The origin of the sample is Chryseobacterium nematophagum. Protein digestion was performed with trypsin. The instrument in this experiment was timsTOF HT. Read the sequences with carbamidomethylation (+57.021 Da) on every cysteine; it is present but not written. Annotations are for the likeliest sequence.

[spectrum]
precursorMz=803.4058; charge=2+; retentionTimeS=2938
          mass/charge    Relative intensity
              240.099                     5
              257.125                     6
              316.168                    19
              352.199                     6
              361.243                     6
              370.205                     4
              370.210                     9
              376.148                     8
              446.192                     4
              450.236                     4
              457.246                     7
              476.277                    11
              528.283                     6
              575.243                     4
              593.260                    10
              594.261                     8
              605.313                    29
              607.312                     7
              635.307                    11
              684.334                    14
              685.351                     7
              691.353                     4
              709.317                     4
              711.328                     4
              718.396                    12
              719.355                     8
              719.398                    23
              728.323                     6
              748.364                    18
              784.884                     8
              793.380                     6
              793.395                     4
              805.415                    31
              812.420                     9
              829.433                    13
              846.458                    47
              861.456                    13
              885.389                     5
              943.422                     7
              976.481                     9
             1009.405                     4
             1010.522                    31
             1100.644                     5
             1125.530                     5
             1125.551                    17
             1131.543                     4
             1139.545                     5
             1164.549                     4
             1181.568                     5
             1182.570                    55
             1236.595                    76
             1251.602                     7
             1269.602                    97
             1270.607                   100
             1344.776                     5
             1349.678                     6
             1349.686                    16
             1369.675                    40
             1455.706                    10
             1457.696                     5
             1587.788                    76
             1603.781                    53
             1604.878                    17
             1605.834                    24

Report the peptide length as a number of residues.
Length: 13 residues.

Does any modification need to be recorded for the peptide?
The answer is no.

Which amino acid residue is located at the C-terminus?
The residue is lysine (K).

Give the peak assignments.
1236.595 is y10; 748.364 is y6; 861.456 is y7; 976.481 is y8; 370.210 is b3; 457.246 is y3; 1349.678 is y11; 257.125 is b2; 728.323 is b6-NH3; 528.283 is y4; 352.199 is b3-H2O; 1139.545 is y9; 240.099 is b2-NH3; 691.353 is y5; 450.236 is b4-NH3; 1131.543 is b10-H2O

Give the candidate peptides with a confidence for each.
QQLPYDLGYAYFK
Match confidence: 99%
Other contenders: nothing close

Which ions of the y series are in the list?
y3, y4, y5, y6, y7, y8, y9, y10 and y11.